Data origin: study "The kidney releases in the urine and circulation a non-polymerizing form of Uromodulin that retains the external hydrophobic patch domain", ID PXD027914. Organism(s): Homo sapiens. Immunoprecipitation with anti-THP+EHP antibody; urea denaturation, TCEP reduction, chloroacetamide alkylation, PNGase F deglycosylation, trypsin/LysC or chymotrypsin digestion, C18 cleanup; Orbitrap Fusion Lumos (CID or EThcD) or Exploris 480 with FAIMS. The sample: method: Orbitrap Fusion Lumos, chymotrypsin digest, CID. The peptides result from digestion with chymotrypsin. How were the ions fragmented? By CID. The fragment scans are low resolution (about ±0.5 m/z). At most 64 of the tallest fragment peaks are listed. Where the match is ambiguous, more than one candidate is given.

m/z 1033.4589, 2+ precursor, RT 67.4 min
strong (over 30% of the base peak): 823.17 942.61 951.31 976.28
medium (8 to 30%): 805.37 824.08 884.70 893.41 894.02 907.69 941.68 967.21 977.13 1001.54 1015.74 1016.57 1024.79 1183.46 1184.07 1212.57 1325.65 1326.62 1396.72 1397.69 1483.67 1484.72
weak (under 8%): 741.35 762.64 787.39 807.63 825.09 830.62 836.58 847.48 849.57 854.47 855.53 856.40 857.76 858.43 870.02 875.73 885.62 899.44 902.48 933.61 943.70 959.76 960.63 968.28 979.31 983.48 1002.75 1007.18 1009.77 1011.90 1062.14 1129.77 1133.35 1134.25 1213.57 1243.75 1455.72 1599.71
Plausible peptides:
1) DHSKDGRWTELAGC(cam)TADF (firm, 99%)
Mods: carbamidomethylation on C14 | Chemical formula: C87H128N26O31S | Calculated monoisotopic mass: 2064.8960 Da | Explained intensity: 44% | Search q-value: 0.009 | Source protein: Vesicular integral-membrane protein VIP36 (LMAN2, Q12907) | Position in protein: 189-206 | Species: Homo sapiens
Ion assignments:
y7: 741.35
y8: 854.47
y9: 983.48
y13: 1483.67
y16++: 907.69
y17++: 976.28
b10: 1212.57
b11: 1325.65
b12: 1396.72
b16++: 893.41
b17++: 951.31
y17-H2O++: 967.21
parent-H2O++: 1024.79
b10 iso1: 1213.57
b11 iso1: 1326.62
b12 iso1: 1397.69
y13 iso1: 1484.72